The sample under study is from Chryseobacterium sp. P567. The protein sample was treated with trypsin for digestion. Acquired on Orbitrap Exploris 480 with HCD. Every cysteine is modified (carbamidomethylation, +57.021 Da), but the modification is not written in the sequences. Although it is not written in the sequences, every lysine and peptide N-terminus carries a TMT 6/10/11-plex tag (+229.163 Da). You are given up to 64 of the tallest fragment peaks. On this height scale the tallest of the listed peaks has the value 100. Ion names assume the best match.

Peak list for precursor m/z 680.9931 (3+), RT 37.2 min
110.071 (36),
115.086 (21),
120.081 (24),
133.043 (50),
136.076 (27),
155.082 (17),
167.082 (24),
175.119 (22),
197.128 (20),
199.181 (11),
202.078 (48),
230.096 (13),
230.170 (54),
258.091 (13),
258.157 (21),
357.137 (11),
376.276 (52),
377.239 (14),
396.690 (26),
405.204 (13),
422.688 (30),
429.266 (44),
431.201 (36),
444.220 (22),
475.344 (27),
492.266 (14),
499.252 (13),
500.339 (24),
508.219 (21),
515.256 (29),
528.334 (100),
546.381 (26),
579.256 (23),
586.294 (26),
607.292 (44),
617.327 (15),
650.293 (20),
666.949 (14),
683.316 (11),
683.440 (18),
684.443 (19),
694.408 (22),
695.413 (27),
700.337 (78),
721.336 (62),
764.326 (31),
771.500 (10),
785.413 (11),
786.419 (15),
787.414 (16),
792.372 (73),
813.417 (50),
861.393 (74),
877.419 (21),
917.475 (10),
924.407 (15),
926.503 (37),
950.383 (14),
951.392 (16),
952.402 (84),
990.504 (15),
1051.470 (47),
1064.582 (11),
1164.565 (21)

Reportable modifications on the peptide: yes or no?
Yes. To report: oxidation on M15.

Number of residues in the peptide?
16 residues.

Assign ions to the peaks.
175.119 y1; 508.219 y4; 579.256 y5; 650.293 y6; 877.419 y8; 990.504 y9; 377.239 b1; 492.266 b2; 607.292 b3; 721.336 b4; 792.372 b5; 952.402 b6; 1051.470 b7; 1164.565 b8; 258.157 y2-CH4SO; 444.220 y4-CH4SO; 515.256 y5-CH4SO; 586.294 y6-CH4SO; 700.337 y7-CH4SO; 813.417 y8-CH4SO; 926.503 y9-CH4SO; 924.407 a6; 120.081 imm F; 133.043 imm C(cam); 230.170 tag ion

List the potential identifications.
FDDNACVLLNAAGEM(ox)R
Estimated confidence: 0.99
Other contenders: none found